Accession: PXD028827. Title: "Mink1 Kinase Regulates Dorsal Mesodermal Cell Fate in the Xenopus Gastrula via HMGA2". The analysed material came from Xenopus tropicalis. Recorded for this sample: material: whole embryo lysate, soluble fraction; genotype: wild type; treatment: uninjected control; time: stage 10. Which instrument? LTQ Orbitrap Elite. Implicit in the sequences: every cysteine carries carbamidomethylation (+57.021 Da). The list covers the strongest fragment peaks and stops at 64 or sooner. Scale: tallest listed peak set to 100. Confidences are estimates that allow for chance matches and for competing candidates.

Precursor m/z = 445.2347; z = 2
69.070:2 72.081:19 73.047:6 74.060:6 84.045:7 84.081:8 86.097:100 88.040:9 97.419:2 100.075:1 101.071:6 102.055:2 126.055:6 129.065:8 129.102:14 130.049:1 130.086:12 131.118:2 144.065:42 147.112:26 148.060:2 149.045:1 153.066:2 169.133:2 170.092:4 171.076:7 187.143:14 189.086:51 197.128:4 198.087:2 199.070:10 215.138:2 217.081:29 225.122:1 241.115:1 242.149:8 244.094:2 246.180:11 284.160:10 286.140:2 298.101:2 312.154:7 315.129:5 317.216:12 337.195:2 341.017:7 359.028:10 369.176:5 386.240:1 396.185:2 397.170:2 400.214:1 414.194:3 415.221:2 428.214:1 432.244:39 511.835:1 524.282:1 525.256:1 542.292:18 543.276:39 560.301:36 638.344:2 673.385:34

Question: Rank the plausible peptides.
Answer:
#1 DTIQN(deam)AVK: 99%

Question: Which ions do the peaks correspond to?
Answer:
- immonium V, 72.081
- immonium T, 74.060
- immonium Q-NH3, 84.045
- immonium K-NH3, 84.081
- immonium L/I, 86.097
- a1, 88.040
- immonium Q, 101.071
- y1-H2O, 129.102
- y1-NH3, 130.086
- y1, 147.112
- int TI-CO, 187.143
- a2, 189.086
- int TI-H2O, 197.128
- b2-H2O, 199.070
- int TI, 215.138
- b2, 217.081
- int IQ, 242.149
- int QN(deam), 244.094
- y2, 246.180
- int N(deam)AV, 286.140
- b3-H2O, 312.154
- int QN(deam)A, 315.129
- y3, 317.216
- y6++, 337.195
- int QN(deam)AV, 414.194
- y4-NH3, 415.221
- int IQN(deam)A, 428.214
- y4, 432.244
- y5-NH3, 543.276
- y5, 560.301
- y6, 673.385

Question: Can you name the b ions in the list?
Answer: b2.